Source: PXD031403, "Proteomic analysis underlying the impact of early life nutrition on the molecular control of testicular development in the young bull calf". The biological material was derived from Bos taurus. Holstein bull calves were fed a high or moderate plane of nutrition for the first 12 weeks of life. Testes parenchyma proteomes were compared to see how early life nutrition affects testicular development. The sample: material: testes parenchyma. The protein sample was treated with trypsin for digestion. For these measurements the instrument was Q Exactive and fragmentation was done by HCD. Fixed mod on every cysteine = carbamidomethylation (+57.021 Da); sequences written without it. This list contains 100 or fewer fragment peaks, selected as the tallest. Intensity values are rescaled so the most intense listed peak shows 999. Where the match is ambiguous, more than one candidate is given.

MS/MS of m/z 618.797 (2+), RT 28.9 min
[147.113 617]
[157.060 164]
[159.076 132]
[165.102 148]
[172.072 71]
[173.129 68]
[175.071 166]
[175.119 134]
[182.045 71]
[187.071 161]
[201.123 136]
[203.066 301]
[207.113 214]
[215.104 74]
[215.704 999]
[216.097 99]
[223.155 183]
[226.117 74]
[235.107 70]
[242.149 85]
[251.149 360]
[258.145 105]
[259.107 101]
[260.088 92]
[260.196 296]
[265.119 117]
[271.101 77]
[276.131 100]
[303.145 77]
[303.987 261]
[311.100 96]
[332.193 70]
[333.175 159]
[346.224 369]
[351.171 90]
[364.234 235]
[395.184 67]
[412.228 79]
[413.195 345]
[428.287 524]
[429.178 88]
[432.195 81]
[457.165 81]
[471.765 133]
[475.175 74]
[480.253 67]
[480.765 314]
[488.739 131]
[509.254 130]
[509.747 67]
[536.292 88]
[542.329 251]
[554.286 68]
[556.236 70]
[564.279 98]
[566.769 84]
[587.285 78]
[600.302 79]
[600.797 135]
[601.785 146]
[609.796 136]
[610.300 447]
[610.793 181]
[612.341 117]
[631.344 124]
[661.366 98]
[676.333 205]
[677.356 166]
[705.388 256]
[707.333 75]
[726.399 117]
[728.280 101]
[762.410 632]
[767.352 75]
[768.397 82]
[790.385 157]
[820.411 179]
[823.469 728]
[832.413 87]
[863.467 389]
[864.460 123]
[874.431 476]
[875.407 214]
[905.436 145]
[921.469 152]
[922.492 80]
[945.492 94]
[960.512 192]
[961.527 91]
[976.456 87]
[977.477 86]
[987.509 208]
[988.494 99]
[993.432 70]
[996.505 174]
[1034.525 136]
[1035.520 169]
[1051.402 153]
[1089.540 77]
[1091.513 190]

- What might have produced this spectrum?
  SDGNTGYNPALK
Match probability: 99%

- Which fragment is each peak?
  147.113 = y(1), 175.071 = a(2), 203.066 = b(2), 260.088 = b(3), 260.196 = y(2), 428.287 = y(4), 457.165 = b(5)-18, 475.175 = b(5), 480.253 = y(9)-18^2+, 509.254 = y(10)-17^2+, 542.329 = y(5), 566.769 = y(11)-17^2+, 609.796 = parent-18^2+, 705.388 = y(6), 762.410 = y(7), 863.467 = y(8), 1034.525 = y(10), 1035.520 = y(10) M+1

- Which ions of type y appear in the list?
  y1, y2, y4, y5, y6, y7, y8 and y10.